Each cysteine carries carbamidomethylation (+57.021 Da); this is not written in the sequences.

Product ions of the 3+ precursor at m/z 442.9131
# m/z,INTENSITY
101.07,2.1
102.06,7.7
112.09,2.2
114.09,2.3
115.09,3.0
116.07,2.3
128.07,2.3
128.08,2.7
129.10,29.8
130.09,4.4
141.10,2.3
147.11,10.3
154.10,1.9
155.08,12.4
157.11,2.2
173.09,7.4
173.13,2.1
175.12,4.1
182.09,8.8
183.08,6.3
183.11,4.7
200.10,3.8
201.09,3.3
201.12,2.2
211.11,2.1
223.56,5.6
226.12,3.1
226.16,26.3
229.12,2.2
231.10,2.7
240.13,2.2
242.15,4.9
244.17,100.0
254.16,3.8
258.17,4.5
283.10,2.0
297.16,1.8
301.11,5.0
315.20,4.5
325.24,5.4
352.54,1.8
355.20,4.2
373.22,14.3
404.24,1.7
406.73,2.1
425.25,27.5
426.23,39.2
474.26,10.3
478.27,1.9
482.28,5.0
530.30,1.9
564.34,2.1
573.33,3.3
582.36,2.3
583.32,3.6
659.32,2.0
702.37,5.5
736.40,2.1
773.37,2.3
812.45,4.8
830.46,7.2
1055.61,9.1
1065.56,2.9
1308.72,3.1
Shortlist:
1. EAAPKKEVTEPK [almost certain]
Modifications: none
Elemental formula: C58H99N15O20
Monoisotopic mass: 1325.7191 Da
Mass error: -1.2 ppm
Matched intensity: 57%
Bond coverage: 8 of 11
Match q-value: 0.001
From protein: Dihydrolipoyllysine-residue succinyltransferase component of 2-oxoglutarate dehydrogenase complex, mitochondrial (KGD2, P19262)
Residues the ladder does not order: E1-A2, P4-K5, T9-E10
Labelled peaks:
ion	m/z
a1	102.06
y1-H2O	129.10
y1-NH3	130.09
y1	147.11
a2	173.09
VT-CO internal	173.13
b2-H2O	183.08
VT-H2O internal	183.11
b2	201.09
VT internal	201.12
y2-H2O	226.16
y4-NH3^2+	229.12
TE internal	231.10
b5-H2O^2+	240.13
y2	244.17
y9^3+	352.54
y3-H2O	355.20
y7-H2O^2+	406.73
y4	474.26
y5	573.33
PKKEV internal	582.36
y6	702.37
b7-H2O	736.40
y7-H2O	812.45
y7	830.46
y9	1055.61
b10-H2O	1065.56

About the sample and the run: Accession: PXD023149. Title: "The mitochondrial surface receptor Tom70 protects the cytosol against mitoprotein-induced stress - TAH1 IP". Sample organism: Saccharomyces cerevisiae. The sample: material: cell lysate; extract: GFP-Trap immunoprecipitate. enzyme=trypsin. The instrument in this experiment was Q Exactive HF. The peak lists were processed by MaxQuant, which moves fragments of known charge to their 1+ m/z.